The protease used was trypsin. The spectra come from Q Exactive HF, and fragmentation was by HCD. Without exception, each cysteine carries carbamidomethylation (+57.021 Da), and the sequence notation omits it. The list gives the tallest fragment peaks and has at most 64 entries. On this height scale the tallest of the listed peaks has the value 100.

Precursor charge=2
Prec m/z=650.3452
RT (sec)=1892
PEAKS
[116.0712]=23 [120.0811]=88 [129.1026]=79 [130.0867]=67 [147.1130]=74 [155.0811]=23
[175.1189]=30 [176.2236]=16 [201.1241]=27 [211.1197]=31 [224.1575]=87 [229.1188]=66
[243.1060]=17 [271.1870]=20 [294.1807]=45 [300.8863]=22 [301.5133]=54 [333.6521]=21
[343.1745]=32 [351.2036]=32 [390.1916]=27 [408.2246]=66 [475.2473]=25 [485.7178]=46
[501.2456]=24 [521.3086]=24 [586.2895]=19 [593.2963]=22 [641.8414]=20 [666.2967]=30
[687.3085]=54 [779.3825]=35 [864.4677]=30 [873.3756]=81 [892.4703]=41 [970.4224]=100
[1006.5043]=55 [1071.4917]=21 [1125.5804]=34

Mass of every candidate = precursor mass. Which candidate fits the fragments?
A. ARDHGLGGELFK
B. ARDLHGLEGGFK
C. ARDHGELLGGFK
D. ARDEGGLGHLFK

C fits best. The matched b and y ions number 4 for A, 8 for B, 13 for C and 4 for D.

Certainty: 99%
Peak labels:
| m/z | ion |
|---|---|
| 120.08 | F immonium |
| 129.10 | y1-H2O |
| 130.09 | y1-NH3 |
| 147.11 | y1 |
| 211.12 | b2-NH3 |
| 294.18 | y2 |
| 333.65 | b6^2 |
| 343.17 | b3 |
| 351.20 | y3 |
| 390.19 | b7^2 |
| 408.22 | y4 |
| 475.25 | b9^2 |
| 521.31 | y5 |
| 666.30 | b6 |
| 779.38 | b7 |
| 864.47 | a8 |
| 892.47 | b8 |
| 1006.50 | b10 |